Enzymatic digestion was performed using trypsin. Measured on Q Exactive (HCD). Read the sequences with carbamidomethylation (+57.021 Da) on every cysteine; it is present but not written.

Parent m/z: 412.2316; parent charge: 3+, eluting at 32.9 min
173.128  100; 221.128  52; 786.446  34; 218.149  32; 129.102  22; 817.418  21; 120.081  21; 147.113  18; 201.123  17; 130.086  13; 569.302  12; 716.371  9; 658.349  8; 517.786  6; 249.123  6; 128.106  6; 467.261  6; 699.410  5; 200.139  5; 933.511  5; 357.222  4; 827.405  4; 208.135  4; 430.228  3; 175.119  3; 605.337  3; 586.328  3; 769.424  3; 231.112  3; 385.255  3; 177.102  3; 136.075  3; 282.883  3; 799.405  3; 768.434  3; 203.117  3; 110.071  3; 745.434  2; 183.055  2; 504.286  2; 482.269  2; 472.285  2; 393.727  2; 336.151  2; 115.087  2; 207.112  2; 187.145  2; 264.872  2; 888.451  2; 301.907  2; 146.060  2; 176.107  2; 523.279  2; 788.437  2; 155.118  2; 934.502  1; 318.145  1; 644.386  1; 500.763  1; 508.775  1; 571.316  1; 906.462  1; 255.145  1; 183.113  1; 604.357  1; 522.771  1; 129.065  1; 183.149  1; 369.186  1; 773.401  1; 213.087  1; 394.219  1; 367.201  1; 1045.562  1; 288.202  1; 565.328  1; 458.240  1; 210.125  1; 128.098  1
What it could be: {"SLTFSLRPDAK": "99%"}
Modified residues: none | Molecular formula: C55H91N15O17 | Theoretical neutral mass: 1233.6717 Da | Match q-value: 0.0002
Peak annotations: 147.113: y1, 218.149: y2, 430.228: y4, 586.328: y5, 699.410: y6, 786.446: y7, 393.727: y7++, 933.511: y8, 467.261: y8++, 517.786: y9++, 201.123: b2, 129.102: y1-H2O, 130.086: y1-NH3, 200.139: y2-H2O, 569.302: y5-NH3, 768.434: y7-H2O, 769.424: y7-NH3, 508.775: y9-H2O++, 565.328: y10-H2O++, 183.113: b2-H2O, 788.437: b7-NH3, 500.763: b9-NH3++, 173.128: a2, 213.087: internal PD, 221.128: internal TF-CO, 231.112: internal TF-H2O, 249.123: internal TF, 357.222: internal SLR, 369.186: internal RPD, 482.269: internal LRPD, 120.081: imm. F